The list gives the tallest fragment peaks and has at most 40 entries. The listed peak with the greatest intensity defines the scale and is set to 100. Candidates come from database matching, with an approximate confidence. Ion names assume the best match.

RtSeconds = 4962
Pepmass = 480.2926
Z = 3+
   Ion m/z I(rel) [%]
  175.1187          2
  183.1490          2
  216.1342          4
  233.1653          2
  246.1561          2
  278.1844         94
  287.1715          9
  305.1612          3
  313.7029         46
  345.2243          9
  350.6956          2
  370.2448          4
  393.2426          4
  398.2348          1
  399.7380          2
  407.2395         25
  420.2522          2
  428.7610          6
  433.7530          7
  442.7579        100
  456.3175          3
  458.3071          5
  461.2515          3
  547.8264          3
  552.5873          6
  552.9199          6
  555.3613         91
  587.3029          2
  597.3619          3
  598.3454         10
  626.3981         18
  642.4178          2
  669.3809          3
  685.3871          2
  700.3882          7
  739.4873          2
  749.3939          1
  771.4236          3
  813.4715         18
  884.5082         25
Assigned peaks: y1 175.12, b2 216.13, y2 246.16, y5²⁺ 278.18, y6²⁺ 313.70, y3 345.22, b6²⁺ 350.70, y7²⁺ 370.24, b7-H2O²⁺ 398.23, b7²⁺ 407.24, b8-H2O²⁺ 433.75, b8²⁺ 442.76, y4 458.31, b10²⁺ 547.83, y5 555.36, b5 587.30, b11²⁺ 597.36, y6 626.40, b6 700.39, y7 739.49, b7 813.47, b8 884.51
Candidate: SKLEELIAPIVAR
Probability correct: 0.99
Next best: none in contention
Formula: C65H115N17O19 | Calculated mass: 1437.8555 Da | Explained intensity: 87% | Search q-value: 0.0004 | Order not fixed by the main ion series: S1-K2, L3-E5

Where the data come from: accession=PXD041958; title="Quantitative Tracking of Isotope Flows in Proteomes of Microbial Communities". Chemoautotrophic acid mine drainage biofilms grown in laboratory bioreactors with (15NH4)2SO4 as nitrogen source; whole-cell protein extract digested and analysed by LC-MS/MS on an LTQ Orbitrap Velos with Orbitrap MS2. Conditions of this sample: organism: acid mine drainage microbial community; material: biofilm; time: time point 0; setting: laboratory bioreactor, 40 °C, aerobic. For digestion, trypsin was used. MS instrument: LTQ Orbitrap Velos | fragmentation: CID.